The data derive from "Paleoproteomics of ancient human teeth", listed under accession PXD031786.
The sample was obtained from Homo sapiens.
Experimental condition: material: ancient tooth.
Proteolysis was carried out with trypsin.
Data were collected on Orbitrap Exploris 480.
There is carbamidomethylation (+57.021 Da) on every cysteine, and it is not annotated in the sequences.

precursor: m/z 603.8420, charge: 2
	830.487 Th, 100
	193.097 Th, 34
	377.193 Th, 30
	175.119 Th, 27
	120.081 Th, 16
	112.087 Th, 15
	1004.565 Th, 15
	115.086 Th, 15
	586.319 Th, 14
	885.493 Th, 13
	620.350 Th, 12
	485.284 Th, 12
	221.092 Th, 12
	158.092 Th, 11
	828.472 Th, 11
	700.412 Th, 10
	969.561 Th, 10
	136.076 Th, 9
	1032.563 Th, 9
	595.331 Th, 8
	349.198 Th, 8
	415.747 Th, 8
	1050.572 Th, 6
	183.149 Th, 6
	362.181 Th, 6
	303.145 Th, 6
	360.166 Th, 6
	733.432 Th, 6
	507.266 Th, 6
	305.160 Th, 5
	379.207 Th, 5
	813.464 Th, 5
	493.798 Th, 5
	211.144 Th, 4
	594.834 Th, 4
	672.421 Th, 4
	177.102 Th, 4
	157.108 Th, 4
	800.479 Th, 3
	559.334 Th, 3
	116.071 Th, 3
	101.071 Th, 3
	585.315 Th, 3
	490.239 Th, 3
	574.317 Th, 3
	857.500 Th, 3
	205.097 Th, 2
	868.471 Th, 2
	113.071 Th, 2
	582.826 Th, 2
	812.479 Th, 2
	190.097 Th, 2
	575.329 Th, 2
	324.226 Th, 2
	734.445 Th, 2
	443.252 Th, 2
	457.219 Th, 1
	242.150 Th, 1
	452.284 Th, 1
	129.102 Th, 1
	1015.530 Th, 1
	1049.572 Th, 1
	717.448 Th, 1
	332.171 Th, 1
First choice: GYRPILQGFR (prob. 99%)
Modified residues: none; Chemical formula: C56H87N17O13; Error: +2.1 ppm; Share of listed intensity explained: 87%; Bond coverage: 9 of 9; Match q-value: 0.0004; From protein: Xanthine dehydrogenase/oxidase (XDH, P47989); Position in protein: 152-161; Species: Homo sapiens; Termini: one end was not made by the enzyme; Order not shown by the fragments: none
Identified fragments:
	830.487 Th, 100 y7
	193.097 Th, 34 a2
	377.193 Th, 30 b3
	175.119 Th, 27 y1
	120.081 Th, 16 imm(F)
	112.087 Th, 15 imm(R-NH3)
	1004.565 Th, 15 a9
	115.086 Th, 15 none
	586.319 Th, 14 none
	885.493 Th, 13 b8
	620.350 Th, 12 y5
	485.284 Th, 12 y8-NH3++
	221.092 Th, 12 b2
	158.092 Th, 11 y1-NH3
	828.472 Th, 11 b7
	700.412 Th, 10 b6
	969.561 Th, 10 y8-NH3
	136.076 Th, 9 imm(Y)
	1032.563 Th, 9 b9
	595.331 Th, 8 precursor-NH3++
	349.198 Th, 8 a3
	415.747 Th, 8 y7++
	1050.572 Th, 6 none
	183.149 Th, 6 int. PI-CO
	362.181 Th, 6 y3-NH3
	303.145 Th, 6 none
	360.166 Th, 6 b3-NH3
	733.432 Th, 6 y6
	507.266 Th, 6 y4
	305.160 Th, 5 y2-NH3
	379.207 Th, 5 y3
	813.464 Th, 5 y7-NH3
	493.798 Th, 5 y8++
	211.144 Th, 4 int. PI
	594.834 Th, 4 precursor-H2O++
	672.421 Th, 4 a6
	177.102 Th, 4 int. GF-CO
	157.108 Th, 4 y1-H2O
	800.479 Th, 3 a7
	559.334 Th, 3 none
	116.071 Th, 3 none
	101.071 Th, 3 imm(Q)
	585.315 Th, 3 none
	490.239 Th, 3 y4-NH3
	574.317 Th, 3 none
	857.500 Th, 3 a8
	205.097 Th, 2 int. GF
	868.471 Th, 2 b8-NH3
	113.071 Th, 2 none
	582.826 Th, 2 none
	812.479 Th, 2 none
	190.097 Th, 2 none
	575.329 Th, 2 y9++
	324.226 Th, 2 int. PIL
	734.445 Th, 2 none
	443.252 Th, 2 b8++
	457.219 Th, 1 b4-NH3
	242.150 Th, 1 int. LQ
	452.284 Th, 1 int. PILQ
	129.102 Th, 1 none
	1015.530 Th, 1 b9-NH3
	1049.572 Th, 1 none
	717.448 Th, 1 none
	332.171 Th, 1 none